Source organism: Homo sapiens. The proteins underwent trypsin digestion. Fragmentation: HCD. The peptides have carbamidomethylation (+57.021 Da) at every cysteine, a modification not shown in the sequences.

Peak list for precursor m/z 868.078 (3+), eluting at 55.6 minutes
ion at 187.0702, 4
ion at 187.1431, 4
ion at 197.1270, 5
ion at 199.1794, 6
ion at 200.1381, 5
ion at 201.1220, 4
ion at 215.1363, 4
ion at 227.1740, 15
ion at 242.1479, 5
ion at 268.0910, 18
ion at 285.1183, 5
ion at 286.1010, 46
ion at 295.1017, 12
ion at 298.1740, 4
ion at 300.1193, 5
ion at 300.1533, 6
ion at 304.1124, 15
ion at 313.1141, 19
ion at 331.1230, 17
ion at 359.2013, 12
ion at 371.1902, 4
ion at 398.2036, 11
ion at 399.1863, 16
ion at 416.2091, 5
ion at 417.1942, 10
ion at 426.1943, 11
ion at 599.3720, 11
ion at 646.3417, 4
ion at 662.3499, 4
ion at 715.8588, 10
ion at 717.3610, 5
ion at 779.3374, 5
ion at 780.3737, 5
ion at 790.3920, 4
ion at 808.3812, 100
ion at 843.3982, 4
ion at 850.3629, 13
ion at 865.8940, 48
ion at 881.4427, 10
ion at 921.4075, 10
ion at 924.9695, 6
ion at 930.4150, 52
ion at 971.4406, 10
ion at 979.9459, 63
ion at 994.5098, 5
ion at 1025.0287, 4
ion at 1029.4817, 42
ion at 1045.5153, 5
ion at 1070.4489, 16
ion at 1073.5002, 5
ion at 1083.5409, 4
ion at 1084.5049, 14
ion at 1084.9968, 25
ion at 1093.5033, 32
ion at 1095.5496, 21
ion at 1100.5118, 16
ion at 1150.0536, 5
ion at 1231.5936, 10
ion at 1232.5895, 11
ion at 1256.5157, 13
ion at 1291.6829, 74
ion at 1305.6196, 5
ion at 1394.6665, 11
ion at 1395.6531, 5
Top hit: DSTIQVVEN[Deamidated]GESSQGRFSVQMFR
Assignment confidence: high, 90%
Other contenders: nothing close
Modified residues: deamidation on N9; Elemental formula: C109H172N32O40S; Calculated mass: 2601.2129 Da; Bonds covered: 7 of 22; Measured neutral mass: 2601.212 Da
Annotated peaks: 808.3812 = y(14)(2+), 979.9459 = y(17)(2+), 930.4150 = y(16)(2+), 865.8940 = y(15)(2+), 286.1010 = b(3)-18, 1029.4817 = y(18)(2+), 1093.5033 = y(19)(2+), 1084.9968 = y(19)-17(2+), 399.1863 = b(4)-18, 304.1124 = b(3), 1084.5049 = y(19)-18(2+), 417.1942 = b(4), 921.4075 = y(16)-18(2+), 971.4406 = y(17)-17(2+), 242.1479 = internal IQ, 197.1270 = internal TI-18, 1150.0536 = y(20)(2+), 187.0702 = internal GE, 187.1431 = internal TI-28, 215.1363 = internal TI